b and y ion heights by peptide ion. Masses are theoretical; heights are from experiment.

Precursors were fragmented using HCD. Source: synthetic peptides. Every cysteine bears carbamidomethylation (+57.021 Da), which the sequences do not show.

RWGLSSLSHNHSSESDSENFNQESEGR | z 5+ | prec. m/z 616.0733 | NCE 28
175.119	4	y(1)
224.611	3	y(4) 2+
232.140	29	y(2)
300.666	1	b(5) 2+
353.162	6	y(6) 2+
361.183	19	y(3)
400.209	3	b(3)
400.724	1	b(7) 2+
410.183	8	y(7) 2+
425.883	3	b(11) 3+
444.240	1	b(8) 2+
448.215	100	y(4)
454.894	4	b(12) 3+
483.717	3	y(8) 2+
483.904	3	b(13) 3+
512.770	2	b(9) 2+
513.293	6	b(4)
526.918	9	b(14) 3+
540.739	2	y(9) 2+
555.929	7	b(15) 3+
569.791	2	b(10) 2+
577.258	71	y(5)
594.271	56	b(16) 3+
600.325	2	b(5)
623.282	49	b(17) 3+
638.321	8	b(11) 2+
666.296	38	b(18) 3+
681.837	6	b(12) 2+
687.357	6	b(6)
704.311	72	b(19) 3+
705.316	57	y(6)
725.353	3	b(13) 2+
753.333	13	b(20) 3+
789.874	9	b(14) 2+
791.348	4	b(21) 3+
800.441	3	b(7)
814.327	1	y(14) 2+
819.359	24	y(7)
833.390	5	b(15) 2+
834.034	1	b(22) 3+
887.473	2	b(8)
890.904	17	b(16) 2+
934.420	9	b(17) 2+
966.428	2	y(8)
998.941	21	b(18) 2+
1024.532	1	b(9)
1055.962	14	b(19) 2+

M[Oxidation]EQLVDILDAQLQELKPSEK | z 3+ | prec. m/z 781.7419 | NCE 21
147.113	9	y(1)
277.085	5	b(2)
405.144	4	b(3)
460.240	29	y(4)
518.228	29	b(4)
588.335	11	y(5)
617.296	31	b(5)
635.854	11	y(11) 2+
693.367	18	y(12) 2+
701.419	3	y(6)
732.323	10	b(6)
749.909	35	y(13) 2+
806.451	21	y(14) 2+
830.462	6	y(7)
845.407	13	b(7)
863.965	100	y(15) 2+
913.499	73	y(16) 2+
958.491	13	b(8)
958.520	13	y(8)
1270.700	4	y(11)

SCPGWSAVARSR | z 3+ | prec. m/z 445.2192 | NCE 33
175.119	3	y(1)
248.070	8	b(2)
262.151	1	y(2)
294.682	1	y(5) 2+
330.201	1	y(6) 2+
373.717	3	y(7) 2+
418.252	1	y(3)
466.757	7	y(8) 2+
489.289	1	y(4)
495.267	19	y(9) 2+
543.794	100	y(10) 2+
588.358	1	y(5)
623.809	1	y(11) 2+
659.395	1	y(6)
746.427	2	y(7)
932.506	1	y(8)
989.528	1	y(9)

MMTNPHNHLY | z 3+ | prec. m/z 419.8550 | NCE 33
182.081	68	y(1)
263.088	18	b(2)
295.165	40	y(2)
342.167	31	y(5) 2+
364.136	4	b(3)
390.693	89	y(6) 2+
413.670	2	b(7) 2+
432.224	35	y(3)
447.714	13	y(7) 2+
478.179	2	b(4)
482.200	8	b(8) 2+
498.238	16	y(8) 2+
546.267	44	y(4)
563.759	10	y(9) 2+
575.232	1	b(5)
683.326	42	y(5)
712.291	6	b(6)
780.379	100	y(6)
826.333	3	b(7)
894.422	9	y(7)
963.392	3	b(8)
995.469	10	y(8)

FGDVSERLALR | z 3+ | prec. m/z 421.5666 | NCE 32
175.119	12	y(1)
205.097	4	b(2)
288.203	1	y(2)
314.716	3	y(5) 2+
320.124	3	b(3)
359.240	1	y(3)
379.238	1	y(6) 2+
422.754	10	y(7) 2+
472.288	32	y(8) 2+
529.801	27	y(9) 2+
558.312	100	y(10) 2+

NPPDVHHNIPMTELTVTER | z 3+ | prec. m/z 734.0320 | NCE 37
175.119	34	y(1)
212.103	10	b(2)
304.162	4	y(2)
309.156	3	b(3)
399.188	41	b(7) 2+
405.209	13	y(3)
456.210	6	b(8) 2+
504.278	11	y(4)
561.278	3	b(10) 2+
588.800	3	y(10) 2+
605.325	36	y(5)
660.310	3	b(6)
718.409	32	y(6)
797.369	11	b(7)
798.385	3	b(14) 2+
847.452	18	y(7)
911.412	8	b(8)
948.500	43	y(8)
994.997	3	y(17) 2+
1024.496	8	b(9)
1079.540	24	y(9)
1176.593	100	y(10)
1289.677	7	y(11)
1353.637	3	b(12)
1403.720	12	y(12)
1540.779	7	y(13)

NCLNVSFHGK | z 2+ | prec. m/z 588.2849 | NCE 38
147.113	54	y(1)
204.134	30	y(2)
275.081	71	b(2)
341.193	100	y(3)
388.165	28	b(3)
488.262	32	y(4)
575.294	55	y(5)
674.362	25	y(6)
788.405	50	y(7)
901.489	35	y(8)

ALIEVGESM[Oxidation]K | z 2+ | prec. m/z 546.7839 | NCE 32
147.113	68	y(1)
185.128	100	b(2)
294.148	10	y(2)
298.213	20	b(3)
381.180	26	y(3)
427.255	21	b(4)
567.244	73	y(5)
666.313	93	y(6)
795.355	65	y(7)
908.439	57	y(8)

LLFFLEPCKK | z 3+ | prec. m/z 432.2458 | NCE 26
147.113	7	y(1)
227.175	27	b(2)
266.649	8	y(4) 2+
275.208	2	y(2)
374.244	5	b(3)
387.713	10	y(6) 2+
461.247	31	y(7) 2+
521.312	3	b(4)
532.291	44	y(4)
534.781	100	y(8) 2+
591.323	28	y(9) 2+
661.334	16	y(5)
774.418	38	y(6)
921.486	15	y(7)

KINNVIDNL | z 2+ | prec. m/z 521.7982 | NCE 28
132.102	22	y(1)
235.640	1	b(4) 2+
242.186	5	b(2)
246.145	24	y(2)
285.174	12	b(5) 2+
341.716	11	b(6) 2+
356.229	7	b(3)
361.172	15	y(3)
399.229	5	b(7) 2+
456.251	4	b(8) 2+
470.272	21	b(4)
474.256	7	y(4)
569.341	100	b(5)
573.324	1	y(5)
682.425	64	b(6)
687.367	1	y(6)
797.452	54	b(7)
911.495	35	b(8)

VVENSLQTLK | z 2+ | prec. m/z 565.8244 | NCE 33
147.113	22	y(1)
199.144	60	b(2)
260.197	6	y(2)
328.187	5	b(3)
361.245	19	y(3)
442.230	2	b(4)
489.303	15	y(4)
529.262	4	b(5)
602.387	10	y(5)
642.346	2	b(6)
689.419	16	y(6)
803.462	34	y(7)
932.505	100	y(8)
1031.573	15	y(9)

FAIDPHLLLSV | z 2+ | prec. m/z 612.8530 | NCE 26
118.086	17	y(1)
205.118	82	y(2)
219.113	100	b(2)
318.202	9	y(3)
332.197	10	b(3)
341.171	1	b(6) 2+
389.745	1	y(7) 2+
397.713	8	b(7) 2+
431.286	2	y(4)
447.224	21	b(4)
454.255	12	b(8) 2+
503.800	14	y(9) 2+
510.797	6	b(9) 2+
539.319	1	y(10) 2+
544.277	1	b(5)
544.370	2	y(5)
554.313	9	b(10) 2+
681.336	3	b(6)
681.429	7	y(6)
778.482	80	y(7)
794.420	15	b(7)
893.509	33	y(8)
907.504	40	b(8)
1006.593	50	y(9)
1020.588	52	b(9)
1077.630	17	y(10)
1107.620	13	b(10)